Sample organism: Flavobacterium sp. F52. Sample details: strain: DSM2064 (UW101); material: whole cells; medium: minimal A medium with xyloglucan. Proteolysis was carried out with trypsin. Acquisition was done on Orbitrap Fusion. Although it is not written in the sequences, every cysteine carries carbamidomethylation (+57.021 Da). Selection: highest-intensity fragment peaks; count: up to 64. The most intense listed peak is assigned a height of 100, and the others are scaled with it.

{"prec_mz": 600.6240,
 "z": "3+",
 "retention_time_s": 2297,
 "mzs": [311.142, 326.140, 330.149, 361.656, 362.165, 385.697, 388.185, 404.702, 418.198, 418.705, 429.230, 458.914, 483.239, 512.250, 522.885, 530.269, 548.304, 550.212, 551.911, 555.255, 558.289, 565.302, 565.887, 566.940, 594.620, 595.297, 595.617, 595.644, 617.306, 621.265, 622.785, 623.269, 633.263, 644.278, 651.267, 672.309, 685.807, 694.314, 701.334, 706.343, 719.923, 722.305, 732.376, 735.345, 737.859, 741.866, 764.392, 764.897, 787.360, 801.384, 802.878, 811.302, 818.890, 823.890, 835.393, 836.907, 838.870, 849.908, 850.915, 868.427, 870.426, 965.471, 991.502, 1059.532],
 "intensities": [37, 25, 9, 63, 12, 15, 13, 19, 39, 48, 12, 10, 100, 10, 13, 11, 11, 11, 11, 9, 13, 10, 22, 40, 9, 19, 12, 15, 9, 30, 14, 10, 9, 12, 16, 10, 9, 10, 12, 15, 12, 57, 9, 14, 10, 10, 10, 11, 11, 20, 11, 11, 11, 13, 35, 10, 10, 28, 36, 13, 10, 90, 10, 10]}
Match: TPEDAHAIPFYFYTK
Est. probability: 0.99
Chemical formula: C87H118N18O24 | Calculated mass: 1798.8566 Da | Precursor mass error: -3.6 ppm | Bond coverage: 7 of 14 | Measured neutral mass: 1798.850 Da
Interpreted peaks:
b6^2+	326.140
b7^2+	361.656
b8^2+	418.198
y7^2+	483.239
int(PFYF)	555.255
y4	558.289
y14^3+	566.940
parent-H2O^3+	594.620
int(FYFY)	621.265
b6-H2O	633.263
b6	651.267
a7	694.314
b7	722.305
y13^2+	801.384
b8	835.393
y14^2+	849.908
y6	868.427
y7	965.471